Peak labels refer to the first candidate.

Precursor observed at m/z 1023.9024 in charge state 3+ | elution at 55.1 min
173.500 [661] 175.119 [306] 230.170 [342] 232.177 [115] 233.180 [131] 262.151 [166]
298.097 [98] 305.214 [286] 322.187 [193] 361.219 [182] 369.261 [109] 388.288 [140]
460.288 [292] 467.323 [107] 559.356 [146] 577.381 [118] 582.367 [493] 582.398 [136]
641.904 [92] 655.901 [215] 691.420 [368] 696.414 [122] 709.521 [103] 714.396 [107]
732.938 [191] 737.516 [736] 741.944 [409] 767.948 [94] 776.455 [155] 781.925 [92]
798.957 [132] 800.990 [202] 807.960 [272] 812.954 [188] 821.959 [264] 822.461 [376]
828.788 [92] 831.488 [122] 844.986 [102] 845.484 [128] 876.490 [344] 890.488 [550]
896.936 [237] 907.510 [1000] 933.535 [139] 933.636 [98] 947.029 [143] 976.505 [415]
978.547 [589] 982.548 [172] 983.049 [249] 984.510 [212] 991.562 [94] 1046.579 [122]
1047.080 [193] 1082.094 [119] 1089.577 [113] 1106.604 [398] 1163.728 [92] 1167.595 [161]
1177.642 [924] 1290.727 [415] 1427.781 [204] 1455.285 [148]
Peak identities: y1 at 175.119, y2 at 262.151, y3 at 361.219, y4 at 460.288, y5 at 559.356, y6 at 696.414, y8 at 907.510, y9 at 978.547, y10 at 1106.604, y11 at 1177.642, y12 at 1290.727, y13 at 1427.781, y13(2+) at 714.396, b1 at 737.516, b1(2+) at 369.261, b3 at 933.636, b3(2+) at 467.323, b5 at 1163.728, b5(2+) at 582.367, b6(2+) at 655.901, b7(2+) at 691.420, b8(2+) at 741.944, b9(2+) at 821.959, b10(2+) at 890.488, b11(2+) at 947.029, b12(2+) at 982.548, b13(2+) at 1046.579, b14(2+) at 1082.094, y10-NH3 at 1089.577, b8-H2O(2+) at 732.938, b9-H2O(2+) at 812.954, a1 at 709.521, int C[Carbamidomethyl]H at 298.097, int HLA at 322.187, intact tag at 305.214, b9(2+) 13C at 822.461, b12(2+) 13C at 983.049, b13(2+) 13C at 1047.080
Putative IDs:
1) [TMTpro]-K[TMTpro]PVTEFATC[Carbamidomethyl]HLAQAPNHVVVSR | very high
Modified residues: a TMTpro tag on the N-terminus, a TMTpro tag on K1 and carbamidomethylation on C9
Elemental formula: C124[13C]14H223N35[15N]4O37S
Error: +0.5 ppm
Intensity explained: 69%
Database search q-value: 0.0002
Order taken from the database: P2-V3, T4-E5, P15-N16

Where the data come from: Sampled organism(s): Rattus norvegicus. Experimental condition: material: whole brain. Digestion: trypsin. Fragment spectra were generated by HCD and measured on Orbitrap Fusion.